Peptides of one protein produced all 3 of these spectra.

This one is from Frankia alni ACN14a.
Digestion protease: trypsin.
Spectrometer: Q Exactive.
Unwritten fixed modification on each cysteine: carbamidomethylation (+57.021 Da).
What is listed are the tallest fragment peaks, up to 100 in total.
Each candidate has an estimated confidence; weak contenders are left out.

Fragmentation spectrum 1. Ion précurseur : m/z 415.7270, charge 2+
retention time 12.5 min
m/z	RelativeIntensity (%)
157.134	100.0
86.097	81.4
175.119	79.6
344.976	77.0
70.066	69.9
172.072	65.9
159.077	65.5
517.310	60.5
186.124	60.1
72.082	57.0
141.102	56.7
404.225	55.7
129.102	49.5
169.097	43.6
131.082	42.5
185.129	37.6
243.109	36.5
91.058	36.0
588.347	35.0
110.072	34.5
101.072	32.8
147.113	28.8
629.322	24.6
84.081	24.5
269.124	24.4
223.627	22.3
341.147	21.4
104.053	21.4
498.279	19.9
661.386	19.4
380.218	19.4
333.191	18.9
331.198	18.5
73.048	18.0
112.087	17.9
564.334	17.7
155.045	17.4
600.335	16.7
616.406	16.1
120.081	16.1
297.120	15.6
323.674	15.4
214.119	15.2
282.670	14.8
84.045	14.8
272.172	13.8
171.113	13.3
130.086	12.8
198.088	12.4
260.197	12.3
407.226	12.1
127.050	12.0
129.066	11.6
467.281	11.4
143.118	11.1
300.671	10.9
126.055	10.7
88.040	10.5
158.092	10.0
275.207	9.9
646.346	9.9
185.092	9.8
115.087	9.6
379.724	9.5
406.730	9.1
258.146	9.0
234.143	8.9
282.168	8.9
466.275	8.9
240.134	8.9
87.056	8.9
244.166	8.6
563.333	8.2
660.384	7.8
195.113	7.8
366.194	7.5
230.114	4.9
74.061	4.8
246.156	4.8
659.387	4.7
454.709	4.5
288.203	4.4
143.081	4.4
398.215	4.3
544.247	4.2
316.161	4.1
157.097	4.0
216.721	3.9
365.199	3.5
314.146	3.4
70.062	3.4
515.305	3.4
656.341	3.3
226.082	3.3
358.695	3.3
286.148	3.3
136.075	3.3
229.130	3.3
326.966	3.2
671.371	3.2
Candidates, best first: {"GNAALASAR": "99%"}
Assigned peaks:
immonium L/I: 86.097
immonium N: 87.056
immonium R-NH3: 112.087
b2-NH3: 155.045
y1-NH3: 158.092
b2: 172.072
y1: 175.119
b3-NH3: 226.082
y2-NH3: 229.130
int. ASA: 230.114
b3: 243.109
y2: 246.156
b4-NH3: 297.120
b4: 314.146
y3-NH3: 316.161
y3: 333.191
y4: 404.225
y5: 517.310
y6: 588.347
b8: 656.341
y7: 659.387

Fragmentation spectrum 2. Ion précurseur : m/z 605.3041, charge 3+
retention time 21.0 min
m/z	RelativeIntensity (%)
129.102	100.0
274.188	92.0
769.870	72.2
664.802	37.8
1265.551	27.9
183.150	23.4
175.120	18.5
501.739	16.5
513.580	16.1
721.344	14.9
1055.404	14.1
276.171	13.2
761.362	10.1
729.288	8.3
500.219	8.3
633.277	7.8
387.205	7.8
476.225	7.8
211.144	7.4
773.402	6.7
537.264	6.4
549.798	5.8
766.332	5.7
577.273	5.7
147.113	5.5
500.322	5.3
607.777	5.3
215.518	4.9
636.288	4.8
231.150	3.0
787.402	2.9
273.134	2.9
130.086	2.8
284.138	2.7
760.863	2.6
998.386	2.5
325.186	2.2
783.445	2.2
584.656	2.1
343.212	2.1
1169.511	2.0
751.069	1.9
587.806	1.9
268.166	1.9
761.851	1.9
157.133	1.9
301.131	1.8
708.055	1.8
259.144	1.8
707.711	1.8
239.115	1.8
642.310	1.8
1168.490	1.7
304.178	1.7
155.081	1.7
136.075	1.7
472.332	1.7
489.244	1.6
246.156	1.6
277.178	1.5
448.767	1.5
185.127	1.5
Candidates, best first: {"FKPLGGPDGGDGGRGGDVR": "99%"}
Assigned peaks:
int. GP: 155.081
y1: 175.120
int. PL-CO: 183.150
int. PL: 211.144
b2-NH3: 259.144
int. PLG: 268.166
y2: 274.188
b2: 276.171
int. PLGG: 325.186
y8^2+: 387.205
y11^2+: 501.739
y17^3+: 513.580
int. PLGGPD: 537.264
y13^2+: 607.777
y14^2+: 636.288
y15^2+: 664.802
y16^2+: 721.344
y17-H2O^2+: 760.863
y17-NH3^2+: 761.362
b17-H2O^2+: 761.851
y17^2+: 769.870
y8: 773.402

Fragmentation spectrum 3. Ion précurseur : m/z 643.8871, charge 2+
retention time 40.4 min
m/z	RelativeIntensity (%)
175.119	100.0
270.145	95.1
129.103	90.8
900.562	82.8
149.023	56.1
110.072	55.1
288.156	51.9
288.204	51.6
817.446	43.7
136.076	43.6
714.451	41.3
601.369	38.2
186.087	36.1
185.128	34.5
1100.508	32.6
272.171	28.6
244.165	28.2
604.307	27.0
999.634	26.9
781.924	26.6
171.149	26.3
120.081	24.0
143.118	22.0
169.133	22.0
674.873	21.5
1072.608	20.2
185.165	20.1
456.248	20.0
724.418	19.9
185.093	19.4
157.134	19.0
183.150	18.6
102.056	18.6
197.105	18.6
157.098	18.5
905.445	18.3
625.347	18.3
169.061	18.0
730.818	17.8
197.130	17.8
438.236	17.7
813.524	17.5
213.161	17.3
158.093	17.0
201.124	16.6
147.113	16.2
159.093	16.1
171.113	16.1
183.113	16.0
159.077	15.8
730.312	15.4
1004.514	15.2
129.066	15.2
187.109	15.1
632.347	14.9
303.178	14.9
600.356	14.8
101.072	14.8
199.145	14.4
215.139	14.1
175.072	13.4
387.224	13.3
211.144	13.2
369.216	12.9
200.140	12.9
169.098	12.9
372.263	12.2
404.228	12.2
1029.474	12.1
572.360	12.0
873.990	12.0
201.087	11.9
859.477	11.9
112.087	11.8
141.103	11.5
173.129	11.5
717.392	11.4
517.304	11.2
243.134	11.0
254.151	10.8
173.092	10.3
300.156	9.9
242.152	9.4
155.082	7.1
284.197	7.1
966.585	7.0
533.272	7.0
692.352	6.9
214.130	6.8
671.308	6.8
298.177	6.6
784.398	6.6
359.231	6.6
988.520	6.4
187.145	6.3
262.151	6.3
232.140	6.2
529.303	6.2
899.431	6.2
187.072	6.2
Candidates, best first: {"SSLVSVLSAAKPK": "99%"}
Assigned peaks:
y1-H2O: 129.103
y1: 147.113
b2: 175.072
y2: 244.165
b3-H2O: 270.145
b3: 288.156
a4: 359.231
b4-H2O: 369.216
y3: 372.263
b4: 387.224
b5-H2O: 456.248
y6: 601.369
y7: 714.451
y8: 813.524
y9: 900.562
y10: 999.634

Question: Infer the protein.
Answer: GTPase Obg (obg, Q0RPF6).

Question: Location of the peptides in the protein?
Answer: FKPLGGPDGGDGGRGGDVR (29-47), GNAALASAR (126-134), SSLVSVLSAAKPK (173-185).

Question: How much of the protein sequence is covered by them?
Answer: A total of 41 of 544 residues (8%).